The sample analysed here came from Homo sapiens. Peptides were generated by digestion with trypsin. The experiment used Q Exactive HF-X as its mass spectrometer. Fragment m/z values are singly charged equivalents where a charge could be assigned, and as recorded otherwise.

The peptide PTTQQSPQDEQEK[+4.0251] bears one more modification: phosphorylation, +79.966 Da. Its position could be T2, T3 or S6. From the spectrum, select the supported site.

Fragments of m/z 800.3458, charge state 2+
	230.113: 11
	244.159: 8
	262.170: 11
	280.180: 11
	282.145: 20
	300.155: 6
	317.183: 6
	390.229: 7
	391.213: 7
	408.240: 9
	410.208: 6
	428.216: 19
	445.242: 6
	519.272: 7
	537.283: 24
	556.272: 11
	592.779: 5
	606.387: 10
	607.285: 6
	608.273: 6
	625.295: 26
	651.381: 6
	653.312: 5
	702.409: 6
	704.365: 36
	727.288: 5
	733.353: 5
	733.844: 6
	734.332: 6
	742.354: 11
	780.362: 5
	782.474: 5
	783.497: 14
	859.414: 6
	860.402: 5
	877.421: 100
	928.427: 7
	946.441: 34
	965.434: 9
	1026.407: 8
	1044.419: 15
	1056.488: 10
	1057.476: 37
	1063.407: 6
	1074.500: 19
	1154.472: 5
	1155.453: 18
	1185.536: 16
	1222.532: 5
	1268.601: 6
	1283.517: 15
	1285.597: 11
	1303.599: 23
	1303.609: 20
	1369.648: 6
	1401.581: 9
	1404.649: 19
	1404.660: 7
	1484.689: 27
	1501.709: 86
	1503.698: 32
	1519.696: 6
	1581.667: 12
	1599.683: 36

Localized to S6: PTTQQS[+79.9663]PQDEQEK[+4.0251]. A modification at S6 accounts for b4 at 428.216, b5 at 556.272 and y8 at 1044.419, whereas one at T3 does not. Localization to S6 is in line with b4 at 428.216, b5 at 556.272 and y8 at 1044.419; localization to T2 is not.

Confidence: 99%
Matched peaks: y7 = 877.421 | prec = 1599.683 | y8-H3PO4 = 946.441 | b6-H3PO4 = 625.295 | y4 = 537.283 | y11-H3PO4 = 1303.609 | b3-H2O = 282.145 | y12-H3PO4 = 1404.649 | y9-H3PO4 = 1074.500 | b4 = 428.216 | y9-NH3 = 1155.453 | y8 = 1044.419 | y10-NH3 = 1283.517 | y2 = 280.180 | b5 = 556.272 | y2-H2O = 262.170 | internal TQ = 230.113 | y11 = 1401.581 | b9-H3PO4 = 965.434 | y3 = 408.240 | y8-H2O = 1026.407 | y3-NH3 = 391.213 | y4-H2O = 519.272 | y3-H2O = 390.229 | b9 = 1063.407 | y7-H2O = 859.414 | b3 = 300.155 | b4-H2O = 410.208 | y6 = 780.362 | b11-H3PO4 = 1222.532 | internal PQDEQE = 727.288 | y9-H2O = 1154.472